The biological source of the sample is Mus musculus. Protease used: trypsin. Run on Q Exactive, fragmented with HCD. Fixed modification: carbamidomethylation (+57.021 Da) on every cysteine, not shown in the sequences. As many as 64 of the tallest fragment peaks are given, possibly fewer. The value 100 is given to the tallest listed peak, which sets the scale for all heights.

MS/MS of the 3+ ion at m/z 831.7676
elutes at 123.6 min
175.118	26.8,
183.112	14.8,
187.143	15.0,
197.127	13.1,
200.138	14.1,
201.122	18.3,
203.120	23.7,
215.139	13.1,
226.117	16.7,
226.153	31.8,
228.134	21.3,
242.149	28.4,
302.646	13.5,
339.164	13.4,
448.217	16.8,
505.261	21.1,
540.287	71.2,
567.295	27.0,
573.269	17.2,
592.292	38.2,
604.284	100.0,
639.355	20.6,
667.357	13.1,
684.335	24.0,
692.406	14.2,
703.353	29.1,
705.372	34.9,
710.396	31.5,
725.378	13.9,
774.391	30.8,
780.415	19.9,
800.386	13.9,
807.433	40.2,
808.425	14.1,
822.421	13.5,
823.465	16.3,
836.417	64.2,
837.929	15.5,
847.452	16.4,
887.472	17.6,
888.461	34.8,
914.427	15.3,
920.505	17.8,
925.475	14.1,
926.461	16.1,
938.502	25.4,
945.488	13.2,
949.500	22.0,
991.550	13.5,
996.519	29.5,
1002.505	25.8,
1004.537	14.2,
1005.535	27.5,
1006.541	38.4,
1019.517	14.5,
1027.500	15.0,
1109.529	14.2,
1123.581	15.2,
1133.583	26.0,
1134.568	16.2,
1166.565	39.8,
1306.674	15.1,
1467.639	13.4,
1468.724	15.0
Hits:
1. VMDNLNLPKPQQIDIAVPANM[Oxidation]R - fairly confident, 90%
Elemental formula: C107H181N31O33S2; Calculated mass: 2492.2879 Da; Error: -2.8 ppm; Intensity explained: 33%; Cleavages seen: 8 of 21; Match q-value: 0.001; Protein match: Persulfide dioxygenase ETHE1, mitochondrial (Ethe1, Q9DCM0); Taxon: Mus musculus; Measured neutral mass: 2492.281 Da; Residues whose order the peaks leave open: V1-L5, N6-L7, P8-I13, P18-M21
Ion assignments: 175.12: y1, 203.12: a2, 302.65: y5 2+, 540.29: y5-CH4SO, 573.27: b5, 604.28: y5, 639.36: y6-CH4SO, 692.41: int PKPQQI, 703.35: y6, 710.40: y7-CH4SO, 774.39: y7, 800.39: b7, 847.45: y15 2+, 887.47: y8, 938.50: y9-CH4SO, 1002.51: y9, 1123.58: y20-NH3 2+